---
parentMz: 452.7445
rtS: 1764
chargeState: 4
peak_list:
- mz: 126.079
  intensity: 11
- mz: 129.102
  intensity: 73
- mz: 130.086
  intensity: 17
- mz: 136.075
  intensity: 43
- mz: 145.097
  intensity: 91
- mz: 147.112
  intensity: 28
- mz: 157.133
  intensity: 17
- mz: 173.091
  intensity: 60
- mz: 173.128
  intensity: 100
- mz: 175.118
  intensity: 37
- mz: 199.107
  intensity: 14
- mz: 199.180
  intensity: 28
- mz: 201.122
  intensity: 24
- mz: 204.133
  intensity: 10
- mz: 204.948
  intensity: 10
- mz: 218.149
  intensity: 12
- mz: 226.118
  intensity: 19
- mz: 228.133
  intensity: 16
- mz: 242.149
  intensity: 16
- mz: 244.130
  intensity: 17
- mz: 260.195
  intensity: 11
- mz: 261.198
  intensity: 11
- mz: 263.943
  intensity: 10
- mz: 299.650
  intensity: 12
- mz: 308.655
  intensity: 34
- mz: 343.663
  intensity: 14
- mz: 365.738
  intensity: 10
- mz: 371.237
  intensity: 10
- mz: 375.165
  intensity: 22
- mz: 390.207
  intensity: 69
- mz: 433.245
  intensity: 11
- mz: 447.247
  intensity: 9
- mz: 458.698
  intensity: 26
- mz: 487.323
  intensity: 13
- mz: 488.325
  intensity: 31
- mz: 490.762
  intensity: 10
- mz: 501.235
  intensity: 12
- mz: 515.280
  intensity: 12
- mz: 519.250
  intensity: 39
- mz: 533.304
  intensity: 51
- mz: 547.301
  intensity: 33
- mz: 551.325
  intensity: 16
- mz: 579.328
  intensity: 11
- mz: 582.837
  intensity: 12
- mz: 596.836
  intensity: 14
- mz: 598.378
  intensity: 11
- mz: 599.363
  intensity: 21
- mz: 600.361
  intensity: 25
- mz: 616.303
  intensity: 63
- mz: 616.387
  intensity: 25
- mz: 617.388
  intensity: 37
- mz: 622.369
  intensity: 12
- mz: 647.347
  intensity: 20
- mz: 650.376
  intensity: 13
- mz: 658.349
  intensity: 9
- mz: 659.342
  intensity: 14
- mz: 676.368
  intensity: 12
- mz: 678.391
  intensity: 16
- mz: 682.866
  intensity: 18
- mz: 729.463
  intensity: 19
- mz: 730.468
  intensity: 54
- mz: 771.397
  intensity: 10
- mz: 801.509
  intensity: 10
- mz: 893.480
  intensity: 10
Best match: SLDKAPDRPIVPESQR (prob. 0.99)
Calculated mass: 1806.9588 Da | Precursor mass error: -5.5 ppm | Share of listed intensity explained: 33% | Bond coverage: 9 of 15 | Protein's organism: Nitrospira moscoviensis | Neutral mass: 1806.949 Da | Order not fixed by the main ion series: S1-L2, D3-K4, P6-P9, S14-Q15
Fragment ions: [(173.128, "a2"), (175.118, "y1"), (201.122, "b2"), (299.650, "y5-H2O^2+"), (308.655, "y5^2+"), (390.207, "y3"), (490.762, "b9^2+"), (501.235, "y4-H2O"), (515.280, "b5"), (519.250, "y4"), (547.301, "b10^2+"), (596.836, "b11^2+"), (616.303, "y5"), (647.347, "y11^2+"), (678.391, "PDRPIV internal"), (682.866, "y12^2+")]

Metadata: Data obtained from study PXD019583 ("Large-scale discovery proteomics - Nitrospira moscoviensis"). The sample under study is from Nitrospira moscoviensis. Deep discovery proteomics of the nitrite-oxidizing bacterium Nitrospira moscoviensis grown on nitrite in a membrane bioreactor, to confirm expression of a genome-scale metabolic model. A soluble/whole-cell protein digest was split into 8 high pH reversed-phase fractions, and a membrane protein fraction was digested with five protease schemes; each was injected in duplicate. Sample details: run type: fraction series; strain: M-1; genome: NZ_CP011801.1; material: cells; medium: NOB mineral salts medium with nitrite; setting: membrane bioreactor, steady state; extract: soluble protein fraction, high pH reversed-phase fractionated; fraction: high pH fraction 3. Digest: trypsin. MS used: Q Exactive.